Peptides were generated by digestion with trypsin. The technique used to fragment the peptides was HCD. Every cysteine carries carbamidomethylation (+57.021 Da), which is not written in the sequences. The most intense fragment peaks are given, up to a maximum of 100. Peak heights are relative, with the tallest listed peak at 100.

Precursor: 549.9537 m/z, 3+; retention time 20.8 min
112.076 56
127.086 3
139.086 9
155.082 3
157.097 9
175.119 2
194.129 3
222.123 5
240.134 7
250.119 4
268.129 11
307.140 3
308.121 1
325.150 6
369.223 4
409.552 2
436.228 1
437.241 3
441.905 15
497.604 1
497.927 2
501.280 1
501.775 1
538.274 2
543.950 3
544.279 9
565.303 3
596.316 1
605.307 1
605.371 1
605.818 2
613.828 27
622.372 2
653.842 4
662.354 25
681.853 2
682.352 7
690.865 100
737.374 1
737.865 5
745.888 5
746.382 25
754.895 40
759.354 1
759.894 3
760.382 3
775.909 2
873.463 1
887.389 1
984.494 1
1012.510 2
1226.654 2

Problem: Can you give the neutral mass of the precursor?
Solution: In daltons, 1646.839, from (m/z − 1.00728) × 3.

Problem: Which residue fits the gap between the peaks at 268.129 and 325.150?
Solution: That is a gap of 57.021, so it matches glycine (G) (residue mass 57.021).

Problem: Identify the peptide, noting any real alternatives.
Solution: (ac)-PQGPPQQGGHPRPPR
Conf.: very strong, 99%
Other candidates: none

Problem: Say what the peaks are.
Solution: 112.076: a1, 127.086: int(GP-CO), 155.082: int(GP), 175.119: y1, 240.134: a2, 250.119: b2-H2O, 268.129: b2, 307.140: b3-H2O, 308.121: b3-NH3, 325.150: b3, 369.223: y3, 437.241: y8^2, 441.905: y12^3, 543.950: precursor-H2O^3, 544.279: precursor-NH3^3, 565.303: y10^2, 613.828: y11^2, 622.372: y5, 653.842: y12-NH3^2, 662.354: y12^2, 682.352: y13-NH3^2, 690.865: y13^2, 737.374: b14^2, 746.382: y14-NH3^2, 754.895: y14^2, 1226.654: y11